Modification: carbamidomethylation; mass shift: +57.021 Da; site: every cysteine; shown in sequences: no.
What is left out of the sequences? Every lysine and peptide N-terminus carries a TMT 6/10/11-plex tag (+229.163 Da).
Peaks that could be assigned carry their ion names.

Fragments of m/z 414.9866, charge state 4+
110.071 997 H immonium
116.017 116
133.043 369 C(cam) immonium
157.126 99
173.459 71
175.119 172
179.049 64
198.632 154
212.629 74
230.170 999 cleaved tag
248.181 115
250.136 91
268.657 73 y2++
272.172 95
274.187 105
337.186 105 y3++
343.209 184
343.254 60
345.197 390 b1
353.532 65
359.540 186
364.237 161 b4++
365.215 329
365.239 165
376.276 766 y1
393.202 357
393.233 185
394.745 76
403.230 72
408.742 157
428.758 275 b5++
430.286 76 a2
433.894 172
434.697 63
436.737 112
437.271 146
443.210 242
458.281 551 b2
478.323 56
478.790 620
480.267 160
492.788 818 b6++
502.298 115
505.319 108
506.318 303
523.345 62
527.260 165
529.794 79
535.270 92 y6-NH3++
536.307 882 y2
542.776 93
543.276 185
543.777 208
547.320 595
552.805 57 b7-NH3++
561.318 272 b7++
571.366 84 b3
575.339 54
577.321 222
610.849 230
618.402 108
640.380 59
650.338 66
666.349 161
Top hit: DLLREQHCK (high, 99%)
Molecular formula: C65[13C]8H123N19[15N]2O20S
Theoretical neutral mass: 1655.9183 Da
Error: -0.6 ppm
Backbone bonds with an ion: 8 of 8
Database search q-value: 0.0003
Protein's organism: Homo sapiens
Precursor neutral mass: 1655.917 Da
Looks chimeric with: YICPHAPR [z=3] - 175.119 -> y1 | 272.172 -> y2 | 343.209 -> y3 | 480.267 -> y4 | 506.318 -> b2 | 577.321 -> y5 | 666.349 -> b3

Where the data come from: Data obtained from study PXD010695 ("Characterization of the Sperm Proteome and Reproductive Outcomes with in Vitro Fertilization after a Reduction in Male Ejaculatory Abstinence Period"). The specimen is from Homo sapiens. Recorded for this sample: material: sperm from semen; clinical group: normal. Proteins were proteolysed with trypsin. The peptide ions were fragmented by HCD; the mass spectrometer was Orbitrap Fusion.